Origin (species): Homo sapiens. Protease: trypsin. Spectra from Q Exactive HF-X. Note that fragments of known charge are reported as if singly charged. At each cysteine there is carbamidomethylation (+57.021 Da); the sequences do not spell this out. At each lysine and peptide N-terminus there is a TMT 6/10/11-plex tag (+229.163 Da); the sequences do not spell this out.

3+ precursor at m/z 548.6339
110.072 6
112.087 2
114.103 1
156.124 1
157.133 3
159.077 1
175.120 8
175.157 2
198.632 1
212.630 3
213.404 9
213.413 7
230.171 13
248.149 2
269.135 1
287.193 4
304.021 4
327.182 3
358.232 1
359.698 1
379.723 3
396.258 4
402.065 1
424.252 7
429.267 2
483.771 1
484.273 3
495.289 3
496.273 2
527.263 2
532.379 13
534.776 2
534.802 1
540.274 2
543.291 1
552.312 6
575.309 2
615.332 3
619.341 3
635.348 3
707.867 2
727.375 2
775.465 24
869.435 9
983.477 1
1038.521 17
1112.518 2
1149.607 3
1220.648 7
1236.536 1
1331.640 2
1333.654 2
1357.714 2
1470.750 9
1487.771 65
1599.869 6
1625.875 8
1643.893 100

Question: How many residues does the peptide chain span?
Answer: Its length is 11 residues.

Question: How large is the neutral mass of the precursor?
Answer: 1642.880 Da, found by subtracting 1.00728 from the m/z and multiplying the difference by 3.

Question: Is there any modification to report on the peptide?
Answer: No, none to report.

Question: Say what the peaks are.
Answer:
y1 175.120
y2 532.379
y4 775.465
y6++ 496.273
y8 1149.607
y8++ 575.309
y9 1220.648
y10 1357.714
b1 287.193
b2 424.252
b2++ 212.630
b3 495.289
b3++ 248.149
b4 552.312
b5++ 327.182
b7 869.435
b8 983.477
b9 1112.518
y4-NH3++ 379.723
b5-H2O 635.348
a2 396.258
prec 1643.893
immonium H 110.072
immonium R-NH3 112.087
tag ion 230.171

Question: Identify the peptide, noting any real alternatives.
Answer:
1) GHAGTTDNEKR | 0.99

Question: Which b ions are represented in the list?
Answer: b1, b2, b3, b4, b5, b7, b8 and b9.